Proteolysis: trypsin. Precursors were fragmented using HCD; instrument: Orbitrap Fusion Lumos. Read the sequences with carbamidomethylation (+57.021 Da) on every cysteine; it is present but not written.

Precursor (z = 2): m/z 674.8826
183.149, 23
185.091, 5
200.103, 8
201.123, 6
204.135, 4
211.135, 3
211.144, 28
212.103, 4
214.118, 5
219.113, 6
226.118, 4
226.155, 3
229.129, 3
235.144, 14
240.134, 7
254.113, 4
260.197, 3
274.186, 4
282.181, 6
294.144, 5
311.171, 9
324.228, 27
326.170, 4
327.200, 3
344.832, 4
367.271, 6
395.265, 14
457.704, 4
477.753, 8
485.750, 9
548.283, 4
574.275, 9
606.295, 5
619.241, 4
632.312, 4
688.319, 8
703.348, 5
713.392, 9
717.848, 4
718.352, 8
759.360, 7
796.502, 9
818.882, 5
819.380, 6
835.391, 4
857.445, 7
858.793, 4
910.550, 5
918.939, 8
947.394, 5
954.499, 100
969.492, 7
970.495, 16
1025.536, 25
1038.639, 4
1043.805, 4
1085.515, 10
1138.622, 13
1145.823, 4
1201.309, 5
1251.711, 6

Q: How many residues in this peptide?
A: 14 residues in total.

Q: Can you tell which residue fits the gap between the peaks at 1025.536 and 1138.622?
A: Taking the difference yields 113.086, in agreement with leucine or isoleucine (L/I), residue mass 113.084.

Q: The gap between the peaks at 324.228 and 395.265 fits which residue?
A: Spacing 71.037 -> alanine (A), residue mass 71.037.

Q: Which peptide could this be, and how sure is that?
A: PLLAPGSPGTSPVR 99%

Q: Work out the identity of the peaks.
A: 274.19: y2, 713.39: y7, 857.45: y9, 954.50: y10, 477.75: y10++, 1025.54: y11, 1138.62: y12, 1251.71: y13, 211.14: b2, 324.23: b3, 395.27: b4, 183.15: a2, 367.27: a4, 185.09: internal SP, 226.12: internal APG, 282.18: internal LAP
Probable co-eluting peptide: YVDPLANPAACR (2+, m/z 673.83): 574.28: y5, 688.32: y6, 759.36: y7, 969.49: y9